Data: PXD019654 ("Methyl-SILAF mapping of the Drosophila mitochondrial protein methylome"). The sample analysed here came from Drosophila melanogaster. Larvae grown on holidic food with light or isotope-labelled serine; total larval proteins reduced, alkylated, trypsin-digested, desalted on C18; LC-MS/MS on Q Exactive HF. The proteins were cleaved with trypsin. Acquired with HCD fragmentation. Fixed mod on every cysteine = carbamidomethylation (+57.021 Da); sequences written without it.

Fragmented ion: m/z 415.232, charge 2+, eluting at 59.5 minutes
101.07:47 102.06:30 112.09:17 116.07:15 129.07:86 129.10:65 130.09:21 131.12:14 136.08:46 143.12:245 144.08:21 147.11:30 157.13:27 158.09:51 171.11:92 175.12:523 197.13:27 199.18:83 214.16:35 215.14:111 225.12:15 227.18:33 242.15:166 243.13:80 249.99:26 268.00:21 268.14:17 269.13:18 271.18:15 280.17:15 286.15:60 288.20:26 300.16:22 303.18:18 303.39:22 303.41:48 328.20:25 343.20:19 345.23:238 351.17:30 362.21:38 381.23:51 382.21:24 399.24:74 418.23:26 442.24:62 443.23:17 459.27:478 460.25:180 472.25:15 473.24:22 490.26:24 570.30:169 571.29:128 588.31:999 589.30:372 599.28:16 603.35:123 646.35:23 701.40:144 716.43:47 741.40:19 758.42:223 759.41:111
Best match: AGIENGLR
Conf.: almost certain, 99%
Modifications: none
Chemical formula: C34H60N12O12
Calculated monoisotopic mass: 828.4454 Da
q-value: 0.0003
Precursor neutral mass: 828.449 Da
Residues the ladder does not order: none
Peaks accounted for: 101.07 -> a2 | 102.06 -> imm E | 112.09 -> imm R-NH3 | 129.07 -> b2 | 143.12 -> internal-GI-CO | 158.09 -> y1-NH3 | 171.11 -> internal-GI | 175.12 -> y1 | 214.16 -> a3 | 215.14 -> internal-IE-CO | 225.12 -> internal-IE-H2O | 242.15 -> b3 | 243.13 -> internal-IE | 271.18 -> y2-NH3 | 288.20 -> y2 | 300.16 -> internal-GIE | 328.20 -> y3-NH3 | 345.23 -> y3 | 442.24 -> y4-NH3 | 459.27 -> y4 | 570.30 -> y5-H2O | 571.29 -> y5-NH3 | 588.31 -> y5 | 701.40 -> y6 | 741.40 -> y7-NH3 | 758.42 -> y7